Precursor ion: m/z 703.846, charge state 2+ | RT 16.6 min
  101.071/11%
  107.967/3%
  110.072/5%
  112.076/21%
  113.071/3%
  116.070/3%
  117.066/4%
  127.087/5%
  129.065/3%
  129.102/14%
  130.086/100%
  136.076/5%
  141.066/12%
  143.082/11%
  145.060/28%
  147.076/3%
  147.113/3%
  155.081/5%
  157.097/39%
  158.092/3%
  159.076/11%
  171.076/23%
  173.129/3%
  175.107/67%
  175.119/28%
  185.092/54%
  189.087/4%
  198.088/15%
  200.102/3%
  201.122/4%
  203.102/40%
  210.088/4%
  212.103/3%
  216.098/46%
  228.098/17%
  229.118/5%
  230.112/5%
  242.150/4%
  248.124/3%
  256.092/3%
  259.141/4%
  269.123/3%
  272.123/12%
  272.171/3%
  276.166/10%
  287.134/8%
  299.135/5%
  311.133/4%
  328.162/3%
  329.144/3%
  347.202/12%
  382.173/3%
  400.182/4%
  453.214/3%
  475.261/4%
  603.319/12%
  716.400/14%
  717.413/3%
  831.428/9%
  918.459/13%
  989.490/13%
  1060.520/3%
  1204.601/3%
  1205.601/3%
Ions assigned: y1 +R 175.119 | y2 +T 276.166 | y3 +A 347.202 | y4 +Q 475.261 | y5 +Q 603.319 | y6 +I 716.400 | y7 +D 831.428 | y8 +S 918.459 | y9 +A 989.490 | y10 +A 1060.520 | y12 +SG 1204.601 | b2 +TT 203.102 | y1-NH3 158.092 | y2-NH3 259.141 | b2-H2O 185.092 | b3-H2O 272.123 | b4-H2O 329.144 | b5-H2O 400.182 | a2 175.107 | int. SGA-H2O 198.088 | int. GAA 200.102 | int. AAS-H2O 212.103 | int. SGA 216.098 | int. AAS 230.112 | int. SGAA 287.134 | int. QQA 328.162 | immonium Q 101.071 | y12 iso1 1205.601
Peptide: TTSGAASDIQQATR - secure
Modifications: none
Molecular formula: C55H95N19O24
Matched intensity: 52%
Bond coverage: 11 of 13
Protein: ATP-dependent zinc metalloprotease FtsH (ftsH, A0A3G8M756)
Measured neutral mass: 1405.677 Da

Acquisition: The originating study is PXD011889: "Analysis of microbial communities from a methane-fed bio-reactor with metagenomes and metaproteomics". Experimental condition: organism: bioreactor microbial community (Methylocystis, Pseudoxanthomonas, Meiothermus); treatment: methane with selenate as electron acceptor. The enzyme used for digestion was trypsin. Recorded with HCD fragmentation (instrument: Q Exactive Plus).